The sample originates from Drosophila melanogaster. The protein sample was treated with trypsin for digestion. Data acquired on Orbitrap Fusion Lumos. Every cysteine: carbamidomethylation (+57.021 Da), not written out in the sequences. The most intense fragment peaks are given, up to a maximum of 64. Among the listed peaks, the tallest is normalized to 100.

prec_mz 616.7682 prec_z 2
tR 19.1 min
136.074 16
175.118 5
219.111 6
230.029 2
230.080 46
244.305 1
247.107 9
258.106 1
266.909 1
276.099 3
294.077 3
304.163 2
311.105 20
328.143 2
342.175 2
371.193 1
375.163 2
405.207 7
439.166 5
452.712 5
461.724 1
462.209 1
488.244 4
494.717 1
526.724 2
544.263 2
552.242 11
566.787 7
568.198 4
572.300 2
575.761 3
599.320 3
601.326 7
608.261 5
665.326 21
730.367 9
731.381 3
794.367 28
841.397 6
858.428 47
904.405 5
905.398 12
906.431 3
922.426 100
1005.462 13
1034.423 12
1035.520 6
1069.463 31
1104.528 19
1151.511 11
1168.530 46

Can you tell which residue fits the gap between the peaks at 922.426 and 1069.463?
The peaks are 147.037 apart, matching methionine (M) with oxidation with residue mass 147.035.

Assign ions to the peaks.
y1 +R 175.118
y2 +E 304.163
y3 +T 405.207
y4 +M(+15.99) 552.242
y5 +L 665.326
y6 +E 794.367
y7 +Q 922.426
y8 +M(+15.99) 1069.463
b2 +YM(+15.99) 311.105
b3 +Q 439.166
b4 +E 568.198
y4-CH4SO 488.244
y5-CH4SO 601.326
y6-CH4SO 730.367
y7-CH4SO 858.428
y7-H2O 904.405
y7-NH3 905.398
y7-H2O²⁺ 452.712
y8-CH4SO 1005.462
y8-NH3²⁺ 526.724
b2-CH4SO 247.107
b3-CH4SO 375.163
int(QE) 258.106
int(M(+15.99)Q) 276.099
int(QEL) 371.193
Imm-Y 136.074

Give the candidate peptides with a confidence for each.
YM(+15.99)QELM(+15.99)TER - 99%

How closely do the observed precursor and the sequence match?
We calculate m/z 616.7679, so the error is +0.4 ppm.